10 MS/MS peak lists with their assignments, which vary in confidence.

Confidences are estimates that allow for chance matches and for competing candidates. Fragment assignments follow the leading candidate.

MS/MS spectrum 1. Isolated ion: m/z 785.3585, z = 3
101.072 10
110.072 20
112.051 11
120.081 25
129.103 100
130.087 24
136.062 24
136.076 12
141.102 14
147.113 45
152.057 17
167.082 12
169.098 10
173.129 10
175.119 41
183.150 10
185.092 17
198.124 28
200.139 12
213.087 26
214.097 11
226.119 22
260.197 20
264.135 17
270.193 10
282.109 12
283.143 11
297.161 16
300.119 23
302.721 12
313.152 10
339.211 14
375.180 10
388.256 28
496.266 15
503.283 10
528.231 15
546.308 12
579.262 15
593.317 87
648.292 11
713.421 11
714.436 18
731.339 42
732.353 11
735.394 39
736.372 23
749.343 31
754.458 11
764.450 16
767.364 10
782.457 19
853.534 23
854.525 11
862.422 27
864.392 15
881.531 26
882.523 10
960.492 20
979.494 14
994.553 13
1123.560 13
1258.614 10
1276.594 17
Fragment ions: 175.119 = y1 +R, 496.266 = y4 +PSH, 593.317 = y5 +P, 297.161 = y5^2+, 270.193 = b2 +RL, 579.262 = b5 +S[Phospho]AA, 979.494 = b9, 864.392 = y8-H3PO4, 1276.594 = y12-H3PO4, 339.211 = b3-H3PO4, 648.292 = b6-H2O, 749.343 = b7-H2O, 782.457 = b8-H3PO4, 862.422 = b8-H2O, 881.531 = b9-H3PO4, 282.109 = internal PDS-H2O, 300.119 = internal PDS, 528.231 = internal PDSLD, 110.072 = imm. H
Proposed peptide: RLS[Phospho]AASTIVPDSLDSS[Phospho]PPSHR selected as M+1
Confidence: fair
Could also be: RLS[Phospho]AASTIVPDSLDS[Phospho]SPPSHR selected as M+1 [speculative]; RLS[Phospho]AASTIVPDS[Phospho]LDSSPPSHR selected as M+1 [speculative]
Protein: Histone deacetylase HosB (hda-4, Q7S8C9)
Protein's organism: Neurospora crassa

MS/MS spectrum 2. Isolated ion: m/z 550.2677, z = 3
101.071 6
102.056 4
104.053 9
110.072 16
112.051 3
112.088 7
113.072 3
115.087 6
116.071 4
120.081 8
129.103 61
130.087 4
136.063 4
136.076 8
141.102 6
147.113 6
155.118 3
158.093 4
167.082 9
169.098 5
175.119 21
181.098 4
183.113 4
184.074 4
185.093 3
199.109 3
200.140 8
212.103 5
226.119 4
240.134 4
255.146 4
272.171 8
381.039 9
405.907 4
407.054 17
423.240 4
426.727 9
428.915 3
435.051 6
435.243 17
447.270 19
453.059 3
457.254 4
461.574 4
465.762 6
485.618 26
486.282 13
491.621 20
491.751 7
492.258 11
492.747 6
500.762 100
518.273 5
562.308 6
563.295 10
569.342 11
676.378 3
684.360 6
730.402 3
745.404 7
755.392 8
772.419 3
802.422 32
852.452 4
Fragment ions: 147.113 = y1 +K, 745.404 = y7, 129.103 = y1-H2O, 130.087 = y1-NH3, 457.254 = b4-NH3, 104.053 = imm. M, 112.088 = imm. R-NH3, 120.081 = imm. F, 136.076 = imm. Y
Proposed peptide: LGFRY[Phospho]WKNPGAMK selected as M+1
Confidence: tentative

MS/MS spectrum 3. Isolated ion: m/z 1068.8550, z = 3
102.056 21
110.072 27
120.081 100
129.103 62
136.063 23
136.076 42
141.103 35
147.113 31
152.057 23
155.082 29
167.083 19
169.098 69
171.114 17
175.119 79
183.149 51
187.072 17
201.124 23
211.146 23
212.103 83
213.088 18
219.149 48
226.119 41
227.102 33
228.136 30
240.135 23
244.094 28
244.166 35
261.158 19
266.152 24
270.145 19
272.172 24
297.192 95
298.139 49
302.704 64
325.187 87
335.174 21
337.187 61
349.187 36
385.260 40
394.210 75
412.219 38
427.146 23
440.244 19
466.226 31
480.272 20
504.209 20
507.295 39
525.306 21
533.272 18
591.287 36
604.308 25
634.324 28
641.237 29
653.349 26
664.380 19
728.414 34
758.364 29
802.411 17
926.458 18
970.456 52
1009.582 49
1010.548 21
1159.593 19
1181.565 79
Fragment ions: 175.119 = y1 +R, 653.349 = y6, 1181.565 = y12, 591.287 = y12^2+, 219.149 = a2, 102.056 = imm. E, 110.072 = imm. H, 120.081 = imm. F
Proposed peptide: FVPGGISIPEAPAPAPAPATT[Phospho]PGGSTEGGVHQR selected as M+1
Confidence: tentative
Could also be: FVPGGISIPEAPAPAPAPAT[Phospho]TPGGSTEGGVHQR selected as M+1 [speculative]

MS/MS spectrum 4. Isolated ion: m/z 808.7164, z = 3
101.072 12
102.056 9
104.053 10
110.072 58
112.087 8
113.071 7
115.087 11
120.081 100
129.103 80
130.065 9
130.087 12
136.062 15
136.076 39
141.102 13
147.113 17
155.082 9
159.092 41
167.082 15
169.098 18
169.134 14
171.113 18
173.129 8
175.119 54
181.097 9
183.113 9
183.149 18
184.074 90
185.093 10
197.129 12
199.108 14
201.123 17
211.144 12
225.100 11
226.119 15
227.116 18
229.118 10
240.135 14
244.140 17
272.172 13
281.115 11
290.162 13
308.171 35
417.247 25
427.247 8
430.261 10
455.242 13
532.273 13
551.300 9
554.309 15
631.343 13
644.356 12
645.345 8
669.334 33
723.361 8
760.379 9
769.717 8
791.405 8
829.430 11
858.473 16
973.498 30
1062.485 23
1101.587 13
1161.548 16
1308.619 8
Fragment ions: 175.119 = y1 +R, 417.247 = y3 +LE, 532.273 = y4 +D, 631.343 = y5 +V, 858.473 = y7 +NL, 973.498 = y8 +D, 1101.587 = y9 +K, 551.300 = y9^2+, 244.140 = b2 +SR, 227.116 = b2-NH3, 669.334 = b7-H3PO4, 102.056 = imm. E, 112.087 = imm. R-NH3, 159.092 = imm. W
Proposed peptide: SRPGTST[Phospho]PTGNWKDNLVDLER selected as M+1
Confidence: tentative
Could also be: SRPGTS[Phospho]TPTGNWKDNLVDLER selected as M+1 [speculative]; SRPGT[Phospho]STPTGNWKDNLVDLER selected as M+1 [speculative]; SRPGTSTPT[Phospho]GNWKDNLVDLER selected as M+1 [speculative]
Protein: Ferric reductase transmembrane component (NCU00876, Q7SFF5)
Protein's organism: Neurospora crassa

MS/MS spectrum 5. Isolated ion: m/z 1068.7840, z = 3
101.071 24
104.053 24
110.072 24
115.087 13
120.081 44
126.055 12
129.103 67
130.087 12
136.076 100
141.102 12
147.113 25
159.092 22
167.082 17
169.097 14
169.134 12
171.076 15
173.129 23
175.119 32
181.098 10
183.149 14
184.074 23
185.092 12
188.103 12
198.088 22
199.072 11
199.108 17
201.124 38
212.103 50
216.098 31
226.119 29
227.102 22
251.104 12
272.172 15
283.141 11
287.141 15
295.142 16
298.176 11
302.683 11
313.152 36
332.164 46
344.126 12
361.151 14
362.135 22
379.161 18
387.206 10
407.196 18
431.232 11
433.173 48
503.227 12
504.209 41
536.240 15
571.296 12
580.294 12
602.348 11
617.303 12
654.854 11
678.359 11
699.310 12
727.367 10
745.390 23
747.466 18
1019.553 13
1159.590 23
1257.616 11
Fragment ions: 147.113 = y1 +K, 407.196 = y3 +ME, 536.240 = y4 +E, 216.098 = b2 +QS, 379.161 = b3 +Y, 129.103 = y1-H2O, 130.087 = y1-NH3, 198.088 = b2-H2O, 199.072 = b2-NH3, 361.151 = b3-H2O, 362.135 = b3-NH3, 433.173 = b4-NH3, 503.227 = b5-H2O, 504.209 = b5-NH3, 101.071 = a1, 188.103 = a2, 387.206 = internal AAML, 104.053 = imm. M, 110.072 = imm. H, 136.076 = imm. Y
Proposed peptide: QSYAAMLAYNDGKHEANSDAS[Phospho]SLYEMEK selected as M+1
Confidence: speculative
Could also be: QSYAAMLAYNDGKHEANSDASS[Phospho]LYEMEK selected as M+1 [speculative]; QSYAAMLAYNDGKHEANS[Phospho]DASSLYEMEK selected as M+1 [speculative]

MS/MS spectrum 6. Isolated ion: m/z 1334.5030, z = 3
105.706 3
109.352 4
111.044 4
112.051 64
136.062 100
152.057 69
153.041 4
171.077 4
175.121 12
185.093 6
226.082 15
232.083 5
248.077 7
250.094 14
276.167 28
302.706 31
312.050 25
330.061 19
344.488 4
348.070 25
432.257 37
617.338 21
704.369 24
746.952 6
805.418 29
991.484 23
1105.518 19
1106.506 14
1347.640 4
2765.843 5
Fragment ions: 175.121 = y1 +R, 276.167 = y2 +T, 432.257 = y4 +GV, 617.338 = y6 +GQ, 704.369 = y7 +S, 805.418 = y8 +T, 991.484 = y10 +GE, 1105.518 = y11 +N, 1347.640 = y13 +NQ, 171.077 = b2-H3PO4
Proposed peptide: TS[Phospho]TTDVDEDDDEDSDEENETTTENQNGETSGQGVTR selected as M+1
Confidence: speculative
Could also be: T[Phospho]STTDVDEDDDEDSDEENETTTENQNGETSGQGVTR selected as M+1 [speculative]; TSTTDVDEDDDEDS[Phospho]DEENETTTENQNGETSGQGVTR selected as M+1 [speculative]; TSTT[Phospho]DVDEDDDEDSDEENETTTENQNGETSGQGVTR selected as M+1 [speculative]

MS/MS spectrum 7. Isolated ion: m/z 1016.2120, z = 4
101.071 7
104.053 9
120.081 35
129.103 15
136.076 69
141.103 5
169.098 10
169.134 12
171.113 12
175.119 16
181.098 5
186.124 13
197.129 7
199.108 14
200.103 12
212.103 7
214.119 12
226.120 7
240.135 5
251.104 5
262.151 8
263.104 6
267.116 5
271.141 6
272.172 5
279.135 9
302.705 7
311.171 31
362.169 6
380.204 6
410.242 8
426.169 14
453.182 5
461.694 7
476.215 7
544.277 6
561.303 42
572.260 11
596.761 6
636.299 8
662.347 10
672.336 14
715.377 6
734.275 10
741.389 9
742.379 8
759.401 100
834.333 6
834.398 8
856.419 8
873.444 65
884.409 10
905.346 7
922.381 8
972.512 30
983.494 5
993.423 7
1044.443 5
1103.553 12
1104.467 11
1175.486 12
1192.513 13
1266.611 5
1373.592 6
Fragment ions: 175.119 = y1 +R, 262.151 = y2 +S, 561.303 = y5 +PTT, 662.347 = y6 +T, 759.401 = y7 +P, 380.204 = y7^2+, 873.444 = y8 +N, 972.512 = y9 +V, 1103.553 = y10 +M, 1266.611 = y11 +Y, 426.169 = b8^2+, 922.381 = b9 +A, 461.694 = b9^2+, 993.423 = b10 +A, 1192.513 = b12 +QA, 596.761 = b12^2+, 544.277 = y5-NH3, 741.389 = y7-H2O, 742.379 = y7-NH3, 856.419 = y8-NH3, 905.346 = b9-NH3, 453.182 = b9-NH3^2+, 1175.486 = b12-NH3, 101.071 = a1, 141.103 = internal AP-CO, 169.098 = internal AP, 169.134 = internal PV-CO, 171.113 = internal PT-CO, 181.098 = internal PT-H2O, 186.124 = internal VN-CO, 197.129 = internal PV, 199.108 = internal PT, 200.103 = internal AQ, 212.103 = internal NP, 214.119 = internal VN, 263.104 = internal FD, 271.141 = internal AAQ, 311.171 = internal PVN, 362.169 = internal VFD, 410.242 = internal PVNV, 476.215 = internal NVFD, 672.336 = internal PVNVFD, 104.053 = imm. M, 120.081 = imm. F, 136.076 = imm. Y
Proposed peptide: QHDNNGNAAAQAPT[Phospho]PPSATEAPVNVFDYMVNPTPTTSR selected as M+1
Confidence: speculative
Could also be: QHDNNGNAAAQAPTPPS[Phospho]ATEAPVNVFDYMVNPTPTTSR selected as M+1 [speculative]; QHDNNGNAAAQAPTPPSAT[Phospho]EAPVNVFDYMVNPTPTTSR selected as M+1 [speculative]; QHDNNGNAAAQAPTPPSATEAPVNVFDY[Phospho]MVNPTPTTSR selected as M+1 [speculative]
Protein: Zinc finger C2H2 LYAR-type domain-containing protein (NCU03274, V5IR20)
Protein's organism: Neurospora crassa

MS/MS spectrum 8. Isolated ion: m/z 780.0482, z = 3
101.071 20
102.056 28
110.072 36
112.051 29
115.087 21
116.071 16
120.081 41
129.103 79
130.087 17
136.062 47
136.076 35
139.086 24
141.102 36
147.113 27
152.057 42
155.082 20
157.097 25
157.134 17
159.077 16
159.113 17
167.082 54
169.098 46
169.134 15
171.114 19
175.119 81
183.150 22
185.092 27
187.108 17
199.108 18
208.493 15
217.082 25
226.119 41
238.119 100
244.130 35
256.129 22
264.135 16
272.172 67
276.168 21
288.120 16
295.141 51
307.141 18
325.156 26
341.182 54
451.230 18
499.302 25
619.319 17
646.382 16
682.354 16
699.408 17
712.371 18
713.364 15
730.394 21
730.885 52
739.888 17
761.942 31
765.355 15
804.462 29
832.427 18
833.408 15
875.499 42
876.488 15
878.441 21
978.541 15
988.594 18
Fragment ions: 147.113 = y1 +K, 646.382 = y5, 804.462 = y7 +SA, 875.499 = y8 +A, 988.594 = y9 +L, 157.097 = b2 +GV, 130.087 = y1-NH3, 699.408 = y6-H2O, 761.942 = y15-H3PO4^2+, 139.086 = b2-H2O, 226.119 = b3-H3PO4, 451.230 = b5-H3PO4, 619.319 = b7-H3PO4, 129.103 = a2, 238.119 = internal APS-H2O, 256.129 = internal APS, 101.071 = imm. Q, 102.056 = imm. E
Proposed peptide: GVS[Phospho]PQPAPSAS[Phospho]PLLASATIERK selected as M+1
Confidence: fair
Could also be: GVS[Phospho]PQPAPS[Phospho]ASPLLASATIERK selected as M+1 [speculative]
Protein: LIM zinc-binding domain-containing protein (NCU06668, Q1K6Y8)
Protein's organism: Neurospora crassa

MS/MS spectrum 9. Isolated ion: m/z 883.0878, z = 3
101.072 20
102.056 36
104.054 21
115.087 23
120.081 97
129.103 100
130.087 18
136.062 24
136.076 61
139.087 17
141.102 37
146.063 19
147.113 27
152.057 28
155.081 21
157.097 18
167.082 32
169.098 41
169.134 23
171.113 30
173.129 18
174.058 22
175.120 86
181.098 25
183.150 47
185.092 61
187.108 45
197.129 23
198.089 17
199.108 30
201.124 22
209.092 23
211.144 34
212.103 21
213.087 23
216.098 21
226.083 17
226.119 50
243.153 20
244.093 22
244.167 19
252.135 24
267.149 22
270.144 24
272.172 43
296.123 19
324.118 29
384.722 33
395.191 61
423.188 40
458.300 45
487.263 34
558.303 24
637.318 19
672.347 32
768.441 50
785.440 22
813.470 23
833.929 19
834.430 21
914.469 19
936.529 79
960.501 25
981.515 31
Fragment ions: 175.120 = y1 +R, 272.172 = y2 +P, 558.303 = y5 +GQT, 768.441 = y7 +PL, 384.722 = y7^2+, 936.529 = y9 +PA, 209.092 = b2-H2O, 324.118 = b3-H2O, 423.188 = b4-H2O, 637.318 = b6-H2O, 102.056 = a1, 199.108 = a2, 101.072 = imm. Q, 104.054 = imm. M
Proposed peptide: EPDVITIDDNSPMTT[Phospho]PAPLGQTPR selected as M+2
Confidence: speculative
Could also be: EPDVITIDDNS[Phospho]PMTTPAPLGQTPR selected as M+2 [speculative]; EPDVITIDDNSPMT[Phospho]TPAPLGQTPR selected as M+2 [speculative]

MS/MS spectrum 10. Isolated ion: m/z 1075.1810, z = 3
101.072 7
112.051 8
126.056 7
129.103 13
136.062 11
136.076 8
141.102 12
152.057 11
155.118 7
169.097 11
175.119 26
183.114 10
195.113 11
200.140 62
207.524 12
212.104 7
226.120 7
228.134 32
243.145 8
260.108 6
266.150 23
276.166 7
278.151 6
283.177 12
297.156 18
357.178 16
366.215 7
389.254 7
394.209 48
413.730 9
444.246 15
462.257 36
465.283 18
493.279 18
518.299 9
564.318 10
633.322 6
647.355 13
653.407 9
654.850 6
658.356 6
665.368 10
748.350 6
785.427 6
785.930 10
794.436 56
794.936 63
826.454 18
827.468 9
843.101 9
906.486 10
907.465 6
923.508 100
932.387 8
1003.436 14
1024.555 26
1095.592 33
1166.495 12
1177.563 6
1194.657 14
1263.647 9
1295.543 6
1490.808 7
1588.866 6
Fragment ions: 175.119 = y1 +R, 647.355 = y6, 654.850 = y13^2+, 1263.647 = y24^2+, 212.104 = b3-H2O, 101.072 = imm. Q
Proposed peptide: AASTST[Phospho]PPPQQMSARPPQPPPPTTAVSASQR selected as M+2
Confidence: speculative
Could also be: AASTS[Phospho]TPPPQQMSARPPQPPPPTTAVSASQR selected as M+2 [speculative]; AAS[Phospho]TSTPPPQQMSARPPQPPPPTTAVSASQR selected as M+2 [speculative]

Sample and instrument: The sample analysed here came from Neurospora crassa. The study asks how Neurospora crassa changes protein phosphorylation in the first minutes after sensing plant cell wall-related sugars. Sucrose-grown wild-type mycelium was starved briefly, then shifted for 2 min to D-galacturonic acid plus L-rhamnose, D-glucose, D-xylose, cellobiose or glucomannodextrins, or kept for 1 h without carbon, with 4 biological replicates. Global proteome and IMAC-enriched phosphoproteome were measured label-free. Enzymatic digestion was performed using trypsin. Recorded on Q Exactive.